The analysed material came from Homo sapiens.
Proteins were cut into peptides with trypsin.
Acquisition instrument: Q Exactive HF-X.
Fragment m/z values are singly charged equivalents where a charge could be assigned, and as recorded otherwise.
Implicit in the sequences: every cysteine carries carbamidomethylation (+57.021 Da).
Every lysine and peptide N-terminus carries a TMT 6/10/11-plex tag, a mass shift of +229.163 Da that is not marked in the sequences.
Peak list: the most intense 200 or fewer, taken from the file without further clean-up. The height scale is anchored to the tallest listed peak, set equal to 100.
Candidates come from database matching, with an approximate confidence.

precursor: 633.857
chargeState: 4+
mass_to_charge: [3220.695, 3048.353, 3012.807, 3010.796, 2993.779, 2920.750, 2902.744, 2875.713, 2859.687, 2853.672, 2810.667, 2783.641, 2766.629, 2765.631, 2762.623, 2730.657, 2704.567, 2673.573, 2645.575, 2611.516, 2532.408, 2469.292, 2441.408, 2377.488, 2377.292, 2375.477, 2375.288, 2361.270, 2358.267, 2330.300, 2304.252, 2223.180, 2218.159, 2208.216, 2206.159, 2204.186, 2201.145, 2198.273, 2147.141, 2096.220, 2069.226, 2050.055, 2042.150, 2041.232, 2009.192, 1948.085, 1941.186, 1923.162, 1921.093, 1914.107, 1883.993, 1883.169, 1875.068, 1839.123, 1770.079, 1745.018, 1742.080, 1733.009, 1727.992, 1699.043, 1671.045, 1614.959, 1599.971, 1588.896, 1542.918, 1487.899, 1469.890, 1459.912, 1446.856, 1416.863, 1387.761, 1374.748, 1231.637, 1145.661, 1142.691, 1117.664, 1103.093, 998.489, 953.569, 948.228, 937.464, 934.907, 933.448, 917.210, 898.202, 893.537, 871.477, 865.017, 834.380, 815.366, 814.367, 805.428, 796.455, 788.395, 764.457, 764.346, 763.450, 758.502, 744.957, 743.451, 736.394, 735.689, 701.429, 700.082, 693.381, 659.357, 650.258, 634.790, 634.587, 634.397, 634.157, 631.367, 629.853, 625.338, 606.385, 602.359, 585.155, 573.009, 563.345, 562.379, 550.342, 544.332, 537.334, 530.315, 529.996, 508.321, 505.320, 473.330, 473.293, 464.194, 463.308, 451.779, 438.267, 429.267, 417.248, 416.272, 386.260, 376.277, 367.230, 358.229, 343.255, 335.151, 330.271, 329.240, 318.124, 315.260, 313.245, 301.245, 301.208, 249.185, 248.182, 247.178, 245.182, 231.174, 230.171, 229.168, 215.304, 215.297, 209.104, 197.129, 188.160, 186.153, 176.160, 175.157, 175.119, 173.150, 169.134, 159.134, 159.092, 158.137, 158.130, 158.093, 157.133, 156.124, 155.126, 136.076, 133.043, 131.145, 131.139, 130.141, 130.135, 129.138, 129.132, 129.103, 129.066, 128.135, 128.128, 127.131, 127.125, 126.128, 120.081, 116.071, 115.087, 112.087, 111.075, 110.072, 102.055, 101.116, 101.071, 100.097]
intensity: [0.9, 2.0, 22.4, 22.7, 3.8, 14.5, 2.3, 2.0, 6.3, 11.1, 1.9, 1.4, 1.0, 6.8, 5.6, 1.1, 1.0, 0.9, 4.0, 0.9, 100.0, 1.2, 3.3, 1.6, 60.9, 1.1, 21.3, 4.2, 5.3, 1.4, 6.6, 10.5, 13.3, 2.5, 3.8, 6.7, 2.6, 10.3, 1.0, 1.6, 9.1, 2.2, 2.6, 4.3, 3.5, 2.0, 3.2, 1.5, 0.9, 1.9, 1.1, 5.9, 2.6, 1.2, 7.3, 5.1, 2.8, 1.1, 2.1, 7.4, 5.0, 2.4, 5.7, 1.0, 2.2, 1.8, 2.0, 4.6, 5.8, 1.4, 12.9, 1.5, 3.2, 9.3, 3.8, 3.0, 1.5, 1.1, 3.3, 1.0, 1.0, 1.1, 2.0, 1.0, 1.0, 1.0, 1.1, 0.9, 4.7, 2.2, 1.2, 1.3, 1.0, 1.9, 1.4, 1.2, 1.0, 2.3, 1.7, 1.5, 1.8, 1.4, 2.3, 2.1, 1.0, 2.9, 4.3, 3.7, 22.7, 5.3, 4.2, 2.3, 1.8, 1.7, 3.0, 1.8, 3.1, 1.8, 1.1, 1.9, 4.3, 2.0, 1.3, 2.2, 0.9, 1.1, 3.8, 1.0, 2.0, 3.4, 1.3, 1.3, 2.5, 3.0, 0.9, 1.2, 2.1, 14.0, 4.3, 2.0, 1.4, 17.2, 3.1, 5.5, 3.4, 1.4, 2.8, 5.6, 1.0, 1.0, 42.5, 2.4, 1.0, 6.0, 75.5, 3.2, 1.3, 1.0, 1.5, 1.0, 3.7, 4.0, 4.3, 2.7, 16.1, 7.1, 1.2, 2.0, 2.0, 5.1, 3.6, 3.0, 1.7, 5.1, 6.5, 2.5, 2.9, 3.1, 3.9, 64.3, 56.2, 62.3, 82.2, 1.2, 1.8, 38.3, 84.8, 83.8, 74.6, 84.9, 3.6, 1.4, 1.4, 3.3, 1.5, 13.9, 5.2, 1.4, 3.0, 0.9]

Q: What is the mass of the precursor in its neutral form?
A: Neutral mass: 2531.399 Da; formula: (m/z − 1.00728) × 4.

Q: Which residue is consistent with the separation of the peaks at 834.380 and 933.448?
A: Delta = 99.068; match: valine (V) (residue mass 99.068).

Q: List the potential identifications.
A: VSNEEKPKVAIGEECR
Probability: 0.99
Other possibilities: n/a

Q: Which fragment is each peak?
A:
102.055 imm(E)
112.087 imm(R-17)
126.128 reporter ion
127.125 reporter ion
127.131 reporter ion
128.128 reporter ion
128.135 reporter ion
129.132 reporter ion
129.138 reporter ion
130.135 reporter ion
130.141 reporter ion
131.139 reporter ion
131.145 reporter ion
133.043 imm(C(cam))
158.093 y1-17
175.119 y1
230.171 whole tag
231.174 whole tag 13C
301.245 a1
318.124 y2-17
329.240 b1
335.151 y2
416.272 b2
464.194 y3
530.315 b3
631.367 a4
650.258 y5
659.357 b4
788.395 b5
834.380 y7
933.448 y8
1117.664 a6
1145.661 b6
1387.761 y10
1599.971 b8
1671.045 a9
1699.043 b9
1727.992 y11-17
1742.080 a10
1745.018 y11
1770.079 b10
1883.169 b11
1923.162 b12-17
2041.232 a13
2069.226 b13
2198.273 b14
2204.186 y15
2532.408 precursor

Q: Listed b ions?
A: b1, b2, b3, b4, b5, b6, b8, b9, b10, b11, b13 and b14.

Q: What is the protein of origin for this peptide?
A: AT-rich interactive domain-containing protein 5B (ARID5B, Q14865), residues 303 to 318.

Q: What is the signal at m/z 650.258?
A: m/z 650.258: y5, the last 5 residues (GEECR), charge 1+.

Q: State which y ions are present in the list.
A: y1, y2, y3, y5, y7, y8, y10, y11 and y15.